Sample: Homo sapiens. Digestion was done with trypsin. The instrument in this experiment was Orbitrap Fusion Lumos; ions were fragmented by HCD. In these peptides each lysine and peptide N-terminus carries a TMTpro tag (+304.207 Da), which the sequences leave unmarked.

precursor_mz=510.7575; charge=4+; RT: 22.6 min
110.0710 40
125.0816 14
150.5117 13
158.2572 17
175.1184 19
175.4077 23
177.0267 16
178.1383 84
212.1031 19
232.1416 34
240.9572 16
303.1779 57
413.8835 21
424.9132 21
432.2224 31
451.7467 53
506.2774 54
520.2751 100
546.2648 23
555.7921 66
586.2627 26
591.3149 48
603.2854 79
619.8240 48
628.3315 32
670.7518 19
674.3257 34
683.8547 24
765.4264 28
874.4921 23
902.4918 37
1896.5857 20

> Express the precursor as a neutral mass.
From (m/z − 1.00728) × 4 we get 2039.001 Da.

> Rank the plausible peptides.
{"FGQGAHHAAGQAGNEAGR": "99%"}

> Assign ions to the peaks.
[(110.0710, "H immonium"), (175.1184, "y1"), (232.1416, "y2"), (303.1779, "y3"), (432.2224, "y4"), (451.7467, "b6^2+"), (520.2751, "b7^2+"), (546.2648, "y5"), (555.7921, "b8^2+"), (586.2627, "y6-NH3"), (591.3149, "b9^2+"), (603.2854, "y6"), (619.8240, "b10^2+"), (674.3257, "y7"), (683.8547, "b11^2+"), (765.4264, "b5"), (874.4921, "a6"), (902.4918, "b6")]

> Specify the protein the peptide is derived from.
Suprabasin (SBSN, Q6UWP8), residues 242 to 259.

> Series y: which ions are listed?
y1, y2, y3, y4, y5, y6 and y7.